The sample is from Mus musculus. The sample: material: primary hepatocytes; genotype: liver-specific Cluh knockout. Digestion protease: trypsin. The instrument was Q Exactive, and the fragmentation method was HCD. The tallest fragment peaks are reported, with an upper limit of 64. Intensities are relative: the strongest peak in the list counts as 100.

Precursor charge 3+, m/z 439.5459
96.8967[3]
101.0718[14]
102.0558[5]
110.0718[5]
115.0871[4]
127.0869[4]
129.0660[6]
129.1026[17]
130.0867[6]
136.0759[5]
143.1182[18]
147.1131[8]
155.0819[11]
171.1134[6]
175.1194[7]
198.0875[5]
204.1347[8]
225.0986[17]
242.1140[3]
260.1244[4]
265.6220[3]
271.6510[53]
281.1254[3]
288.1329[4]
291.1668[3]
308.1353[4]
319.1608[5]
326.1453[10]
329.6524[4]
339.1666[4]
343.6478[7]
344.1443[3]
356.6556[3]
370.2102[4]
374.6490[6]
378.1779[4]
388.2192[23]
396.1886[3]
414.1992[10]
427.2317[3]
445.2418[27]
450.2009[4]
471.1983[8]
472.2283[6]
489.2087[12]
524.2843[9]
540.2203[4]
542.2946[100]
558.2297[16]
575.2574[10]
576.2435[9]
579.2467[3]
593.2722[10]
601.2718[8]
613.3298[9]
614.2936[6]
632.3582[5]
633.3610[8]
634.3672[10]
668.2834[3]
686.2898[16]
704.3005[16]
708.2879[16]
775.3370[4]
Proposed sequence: SHTYSQAPGPSGK (confidence 0.99)
Elemental formula: C56H85N17O20
Precursor mass error: +0.1 ppm
Cleavages seen: 11 of 12
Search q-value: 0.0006
Taxon: Mus musculus
Stretches of unproven order: S1-H2
Fragment annotation:
imm(Q)	101.0718
imm(H)	110.0718
internal-PG-CO	127.0869
y1-H2O	129.1026
y1-NH3	130.0867
imm(Y)	136.0759
y1	147.1131
internal-PG	155.0819
y2	204.1347
b2	225.0986
internal-GPS	242.1140
y6++	271.6510
y3	291.1668
b3-H2O	308.1353
b3	326.1453
internal-PGPS	339.1666
b6-H2O++	343.6478
b6-NH3++	344.1443
y4-H2O	370.2102
y4	388.2192
internal-PGPSG	396.1886
y5-H2O	427.2317
y5	445.2418
internal-YSQA	450.2009
b4-H2O	471.1983
b4	489.2087
y6-H2O	524.2843
y6	542.2946
b5-H2O	558.2297
b5	576.2435
y7	613.3298
b6-H2O	686.2898
b6	704.3005
b7	775.3370